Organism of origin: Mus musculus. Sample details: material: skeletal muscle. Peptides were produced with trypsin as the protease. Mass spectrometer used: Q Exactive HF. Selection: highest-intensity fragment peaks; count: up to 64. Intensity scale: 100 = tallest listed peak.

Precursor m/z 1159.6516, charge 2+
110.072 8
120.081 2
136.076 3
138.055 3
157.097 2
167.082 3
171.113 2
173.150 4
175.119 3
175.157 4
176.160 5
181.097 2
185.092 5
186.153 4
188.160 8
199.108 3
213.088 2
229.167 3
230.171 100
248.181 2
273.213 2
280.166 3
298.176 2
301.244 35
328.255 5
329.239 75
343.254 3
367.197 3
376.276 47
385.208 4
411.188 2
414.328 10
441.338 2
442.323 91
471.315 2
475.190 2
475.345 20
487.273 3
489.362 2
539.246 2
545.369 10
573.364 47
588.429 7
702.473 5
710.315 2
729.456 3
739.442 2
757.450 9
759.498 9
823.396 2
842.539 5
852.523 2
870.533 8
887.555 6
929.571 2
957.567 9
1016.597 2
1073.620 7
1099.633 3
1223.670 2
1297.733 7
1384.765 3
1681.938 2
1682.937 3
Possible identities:
- (+229.16)-VLMPSLSPTM(+15.99)EQGNIVK(+229.16) [secure, 99%]
Molecular formula: C96[13C]8H178N22[15N]2O30S2 | Theoretical neutral mass: 2317.2791 Da | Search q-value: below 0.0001 | Protein's organism: Mus musculus
Matched peaks: 376.276 [y1], 475.345 [y2], 588.429 [y3], 702.473 [y4], 759.498 [y5], 887.555 [y6], 1016.597 [y7], 329.239 [b1], 442.323 [b2], 573.364 [b3], 757.450 [b5], 870.533 [b6], 957.567 [b7], 1099.633 [y8-CH4SO], 1297.733 [y10-CH4SO], 1384.765 [y11-CH4SO], 1681.938 [y14-CH4SO], 739.442 [b5-H2O], 852.523 [b6-H2O], 301.244 [a1], 414.328 [a2], 545.369 [a3], 729.456 [a5], 842.539 [a6], 929.571 [a7], 157.097 [int PS-CO], 167.082 [int PS-H2O], 171.113 [int PT-CO], 181.097 [int PT-H2O], 185.092 [int PS], 199.108 [int PT], 280.166 [int PSL-H2O], 298.176 [int PSL], 385.208 [int PSLS], 475.190 [int PTM(+15.99)E], 230.171 [cleaved tag], 1682.937 [y14-CH4SO isotope]